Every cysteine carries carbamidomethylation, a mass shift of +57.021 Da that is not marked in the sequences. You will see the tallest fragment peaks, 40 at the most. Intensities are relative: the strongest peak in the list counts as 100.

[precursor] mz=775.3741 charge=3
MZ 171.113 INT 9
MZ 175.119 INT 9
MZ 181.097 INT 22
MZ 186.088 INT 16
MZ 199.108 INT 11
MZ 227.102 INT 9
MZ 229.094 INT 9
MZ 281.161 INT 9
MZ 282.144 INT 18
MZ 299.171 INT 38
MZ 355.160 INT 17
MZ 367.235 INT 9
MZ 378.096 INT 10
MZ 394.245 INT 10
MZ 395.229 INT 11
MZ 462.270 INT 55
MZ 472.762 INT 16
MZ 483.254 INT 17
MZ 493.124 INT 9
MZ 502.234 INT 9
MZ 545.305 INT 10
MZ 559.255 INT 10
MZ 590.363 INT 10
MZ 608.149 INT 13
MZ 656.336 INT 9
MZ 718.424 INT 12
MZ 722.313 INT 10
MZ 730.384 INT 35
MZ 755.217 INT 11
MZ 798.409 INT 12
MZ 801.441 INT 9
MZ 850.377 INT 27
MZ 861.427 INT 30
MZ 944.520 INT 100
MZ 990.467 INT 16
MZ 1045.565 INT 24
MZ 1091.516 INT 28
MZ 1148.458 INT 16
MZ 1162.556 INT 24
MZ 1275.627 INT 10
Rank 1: QGLLFDDM(+15.99)DDLTPEQKPFAK
Certainty: 90%
Next best: none
Modifications: oxidation on M8; Calculated mass: 2323.1042 Da; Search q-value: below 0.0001; Protein match: Malolactic enzyme (IGS65_008360, A0AAX1K1Q5); Order taken from the database: Q1-G2, L4-L11, P13-E14, P17-K20
Peak identities: 171.113 internal-GL, 181.097 internal-TP-18, 186.088 b2, 199.108 internal-TP, 227.102 internal-PE, 281.161 b3-18, 282.144 b3-17, 299.171 b3, 355.160 internal-PEQ, 378.096 internal-DDM(+15.99), 394.245 b4-18, 395.229 b4-17, 462.270 y4, 472.762 y8^2+, 483.254 internal-PEQK, 493.124 internal-DDM(+15.99)D, 590.363 y5, 656.336 b6-18, 718.424 y6, 944.520 y8, 1045.565 y9, 1148.458 b10-18
Probable second peptide in the scan: M(+15.99)PSAVGYQPTLATEMGQLQER [z=3] - 175.119 y1, 502.234 b5, 545.305 y4, 559.255 b6, 722.313 b7, 730.384 y6, 850.377 b8, 861.427 y7, 990.467 y8, 1091.516 y9, 1162.556 y10, 1275.627 y11

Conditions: The biological material was derived from Streptococcus mutans serotype C. Sample details: material: cytoplasmic membrane; medium: Terleckyj defined medium; genotype: sfp deletion. The peptides result from digestion with trypsin. Measurements were performed with Q Exactive HF as the instrument.